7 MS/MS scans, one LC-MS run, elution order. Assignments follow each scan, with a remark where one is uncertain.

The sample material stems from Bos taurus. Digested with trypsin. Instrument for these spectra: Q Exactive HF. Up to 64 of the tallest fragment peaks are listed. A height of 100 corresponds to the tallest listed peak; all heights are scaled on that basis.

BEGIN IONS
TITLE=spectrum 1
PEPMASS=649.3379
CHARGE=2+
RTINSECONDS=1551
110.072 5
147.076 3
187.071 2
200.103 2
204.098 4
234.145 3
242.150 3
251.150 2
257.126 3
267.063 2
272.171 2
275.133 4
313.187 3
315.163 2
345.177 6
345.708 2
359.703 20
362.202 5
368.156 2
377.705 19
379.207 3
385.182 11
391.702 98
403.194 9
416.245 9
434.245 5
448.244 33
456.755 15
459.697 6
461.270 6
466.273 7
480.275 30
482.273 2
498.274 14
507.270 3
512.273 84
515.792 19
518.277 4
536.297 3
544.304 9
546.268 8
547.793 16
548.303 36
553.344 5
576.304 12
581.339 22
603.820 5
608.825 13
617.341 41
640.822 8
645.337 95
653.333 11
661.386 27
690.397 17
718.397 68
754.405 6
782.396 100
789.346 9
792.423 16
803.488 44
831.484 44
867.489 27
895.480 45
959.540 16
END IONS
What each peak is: immonium H at 110.072 | y1+ at 147.076 | y2-NH3+ at 187.071 | int. QA at 200.103 | y2+ at 204.098 | int. LQ at 242.150 | int. HL at 251.150 | y3-H2O+ at 257.126 | y3+ at 275.133 | int. LQA at 313.187 | int. HLQ at 379.207 | y4-H2O+ at 385.182 | b6++ at 391.702 | y4+ at 403.194 | b7++ at 448.244 | b4-CH4SO+ at 482.273 | b8++ at 512.273 | a4+ at 518.277 | b4+ at 546.268 | b9++ at 547.793 | b10++ at 576.304 | b5-CH4SO+ at 581.339 | a5+ at 617.341 | precursor-NH3++ at 640.822 | b5+ at 645.337 | y6+ at 653.333 | b6-CH4SO+ at 718.397 | a6+ at 754.405 | b6+ at 782.396 | b7-CH4SO+ at 831.484 | a7+ at 867.489 | b7+ at 895.480 | b8-CH4SO+ at 959.540
Best match: M[Oxidation]REIVHLQAGQ (0.50); M[Oxidation]REIVHIQAGQ (0.50)
These differ only by I and L, which have the same mass.
Precursor neutral mass: 1296.661 Da

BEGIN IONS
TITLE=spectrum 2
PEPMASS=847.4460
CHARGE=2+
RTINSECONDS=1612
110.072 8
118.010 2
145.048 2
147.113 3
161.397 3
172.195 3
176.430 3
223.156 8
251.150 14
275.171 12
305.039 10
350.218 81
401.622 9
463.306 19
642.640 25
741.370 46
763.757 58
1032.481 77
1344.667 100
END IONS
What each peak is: immonium H at 110.072 | y1+ at 147.113 | int. HL-CO at 223.156 | int. HL at 251.150 | y3+ at 275.171 | b3+ at 350.218 | b4+ at 463.306 | y14++ at 741.370 | y10+ at 1032.481 | y13+ at 1344.667
Best match: IVHLQAGQC[Carbamidomethyl]GNQIGAK (0.45); IVHIQAGQC[Carbamidomethyl]GNQIGAK (0.45)
These differ only by I and L, which have the same mass.
Precursor neutral mass: 1692.877 Da

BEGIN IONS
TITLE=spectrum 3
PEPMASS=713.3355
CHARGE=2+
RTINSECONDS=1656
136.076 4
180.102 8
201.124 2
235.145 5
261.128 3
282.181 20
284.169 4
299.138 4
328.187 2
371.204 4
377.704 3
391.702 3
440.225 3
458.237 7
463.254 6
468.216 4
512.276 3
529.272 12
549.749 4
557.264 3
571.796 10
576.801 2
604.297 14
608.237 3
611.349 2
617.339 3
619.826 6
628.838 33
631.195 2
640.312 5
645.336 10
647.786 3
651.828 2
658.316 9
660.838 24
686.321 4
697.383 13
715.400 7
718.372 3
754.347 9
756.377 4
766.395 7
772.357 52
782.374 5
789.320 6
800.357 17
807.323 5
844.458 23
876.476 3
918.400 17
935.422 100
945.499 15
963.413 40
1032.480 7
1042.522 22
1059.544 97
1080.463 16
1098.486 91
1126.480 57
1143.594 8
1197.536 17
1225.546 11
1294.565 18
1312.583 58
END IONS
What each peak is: immonium Y at 136.076 | a2+ at 201.124 | y2+ at 284.169 | b3+ at 328.187 | y3+ at 371.204 | y4-H2O+ at 440.225 | y4+ at 458.237 | y8++ at 468.216 | y5+ at 529.272 | y9++ at 549.749 | y6-H2O+ at 640.312 | y11-H2O++ at 647.786 | y6+ at 658.316 | y7-H2O+ at 754.347 | y7+ at 772.357 | y8-NH3+ at 918.400 | y8+ at 935.422 | y9-H2O+ at 1080.463 | y9+ at 1098.486 | y11-H2O+ at 1294.565 | y11+ at 1312.583
Best match: IS[Formyl]VYYNEASSHK (0.40); [Formyl]-ISVYYNEASSHK (0.05)
These differ only in where the modification sits.
Precursor neutral mass: 1424.656 Da

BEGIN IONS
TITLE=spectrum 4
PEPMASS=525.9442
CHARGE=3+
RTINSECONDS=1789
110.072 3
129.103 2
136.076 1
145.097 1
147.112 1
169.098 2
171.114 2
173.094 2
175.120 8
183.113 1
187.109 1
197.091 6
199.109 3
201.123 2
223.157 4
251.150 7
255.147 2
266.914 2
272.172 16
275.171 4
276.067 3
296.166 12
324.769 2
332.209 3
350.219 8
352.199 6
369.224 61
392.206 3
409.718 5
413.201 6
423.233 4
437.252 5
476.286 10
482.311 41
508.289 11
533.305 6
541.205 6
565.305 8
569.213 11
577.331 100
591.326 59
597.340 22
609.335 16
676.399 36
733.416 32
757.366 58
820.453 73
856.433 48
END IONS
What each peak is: immonium H at 110.072 | int. AT-CO at 145.097 | int. VS-H2O at 169.098 | int. AT at 173.094 | y1+ at 175.120 | int. VT-H2O at 183.113 | int. VS at 187.109 | int. VT at 201.123 | a2+ at 223.157 | b2+ at 251.150 | b6-H2O++ at 296.166 | b3-H2O+ at 332.209 | b3+ at 350.219 | b8-H2O++ at 413.201 | b4+ at 437.252 | y4+ at 476.286 | b5+ at 508.289 | y5+ at 577.331 | b6-H2O+ at 591.326 | b6+ at 609.335 | y6+ at 676.399 | y7+ at 733.416 | y8+ at 820.453
Best match: HLVSATM[Oxidation]SGVTTSLR (0.99)
Matched intensity: 56% | Precursor neutral mass: 1574.811 Da | Termini: one end was not made by the enzyme

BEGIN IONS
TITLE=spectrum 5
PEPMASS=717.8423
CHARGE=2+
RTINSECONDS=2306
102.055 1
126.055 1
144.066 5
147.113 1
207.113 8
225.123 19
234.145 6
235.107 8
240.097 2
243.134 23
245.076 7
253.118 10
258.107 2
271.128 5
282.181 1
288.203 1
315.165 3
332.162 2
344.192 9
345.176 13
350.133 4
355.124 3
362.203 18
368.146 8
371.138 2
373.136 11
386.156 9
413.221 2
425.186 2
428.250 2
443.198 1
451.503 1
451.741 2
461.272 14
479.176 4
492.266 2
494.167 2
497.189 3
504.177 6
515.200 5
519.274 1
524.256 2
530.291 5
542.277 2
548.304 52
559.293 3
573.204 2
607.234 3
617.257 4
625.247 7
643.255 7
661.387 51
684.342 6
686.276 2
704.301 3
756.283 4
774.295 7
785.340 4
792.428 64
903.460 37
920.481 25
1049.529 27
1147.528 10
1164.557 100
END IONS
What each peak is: immonium E at 102.055 | a1+ at 144.066 | y1+ at 147.113 | y2+ at 234.145 | int. EQ-H2O at 240.097 | a2+ at 243.134 | int. DE at 245.076 | b2-H2O+ at 253.118 | int. EQ at 258.107 | b2+ at 271.128 | int. SVQ at 315.165 | int. MLS at 332.162 | y3-H2O+ at 344.192 | y3-NH3+ at 345.176 | int. DEQ-H2O at 355.124 | y3+ at 362.203 | b3-H2O+ at 368.146 | int. DEQ at 373.136 | b3+ at 386.156 | int. LSVQ at 428.250 | y8-H2O++ at 451.741 | y4+ at 461.272 | b4-H2O+ at 497.189 | int. DEQM at 504.177 | b4+ at 515.200 | y5-H2O+ at 530.291 | y5+ at 548.304 | b5-H2O+ at 625.247 | b5+ at 643.255 | y6+ at 661.387 | b6-H2O+ at 756.283 | b6+ at 774.295 | y7+ at 792.428 | y8-NH3+ at 903.460 | y8+ at 920.481 | y9+ at 1049.529 | y10-NH3+ at 1147.528 | y10+ at 1164.557
Best match: [Acetyl]-EVDEQMLSVQSK (0.75)
Precursor neutral mass: 1433.670 Da

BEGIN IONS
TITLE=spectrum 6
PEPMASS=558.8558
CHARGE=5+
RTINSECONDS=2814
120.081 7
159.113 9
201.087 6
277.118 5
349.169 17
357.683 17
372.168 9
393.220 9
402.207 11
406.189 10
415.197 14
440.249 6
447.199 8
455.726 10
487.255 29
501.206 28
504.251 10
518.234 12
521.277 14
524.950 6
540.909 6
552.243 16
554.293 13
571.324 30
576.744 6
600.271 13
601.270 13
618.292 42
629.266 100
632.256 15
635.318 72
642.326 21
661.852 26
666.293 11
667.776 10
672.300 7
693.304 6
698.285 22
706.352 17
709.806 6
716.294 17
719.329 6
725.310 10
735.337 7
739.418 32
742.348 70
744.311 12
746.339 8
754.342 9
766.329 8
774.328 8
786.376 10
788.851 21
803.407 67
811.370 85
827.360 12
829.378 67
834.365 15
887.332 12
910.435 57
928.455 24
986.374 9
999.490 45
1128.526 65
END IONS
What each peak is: immonium F at 120.081 | int. AE at 201.087 | b3+ at 372.168 | y3+ at 393.220 | y7++ at 402.207 | b7-H2O++ at 406.189 | b7++ at 415.197 | b8-H2O++ at 455.726 | b4+ at 501.206 | y4-NH3+ at 504.251 | y4+ at 521.277 | y9++ at 552.243 | a5+ at 601.270 | y5-NH3+ at 618.292 | b5+ at 629.266 | y10++ at 632.256 | y5+ at 635.318 | y11++ at 667.776 | y6+ at 706.352 | y12-NH3++ at 716.294 | b6+ at 742.348 | y13-H2O++ at 766.329 | y7-NH3+ at 786.376 | y7+ at 803.407 | b7-H2O+ at 811.370 | b7+ at 829.378 | b8-H2O+ at 910.435 | b8+ at 928.455 | b9+ at 999.490 | b10+ at 1128.526
Best match: AYHEQLSVAEITNAC[Carbamidomethyl]FEPANQM[Oxidation]VK + an aluminium ion in place of three protons (+23.958 Da) (site open) (0.90)
Precursor neutral mass: 2789.243 Da

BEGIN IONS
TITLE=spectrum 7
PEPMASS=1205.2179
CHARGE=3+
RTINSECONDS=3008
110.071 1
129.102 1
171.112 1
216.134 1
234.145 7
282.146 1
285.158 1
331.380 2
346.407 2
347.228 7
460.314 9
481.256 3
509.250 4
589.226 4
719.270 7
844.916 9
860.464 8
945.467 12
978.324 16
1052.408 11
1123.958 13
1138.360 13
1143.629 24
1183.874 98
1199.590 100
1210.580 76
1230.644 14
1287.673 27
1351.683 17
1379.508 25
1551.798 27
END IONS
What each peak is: immonium H at 110.071 | y1-H2O+ at 129.102 | b1+ at 171.112 | y2-H2O+ at 216.134 | y2+ at 234.145 | b2-H2O+ at 282.146 | int. LGGG at 285.158 | y3+ at 347.228 | y4+ at 460.314 | b4+ at 589.226 | b7+ at 978.324 | b8+ at 1138.360 | y15+ at 1351.683 | b10+ at 1379.508 | y17+ at 1551.798
Best match: [Acetyl]-KEC[Carbamidomethyl]ENC[Carbamidomethyl]DC[Carbamidomethyl]LQGFQLTHSLGGGTGSGM[Oxidation]GTLLISK (0.40)
Precursor neutral mass: 3612.632 Da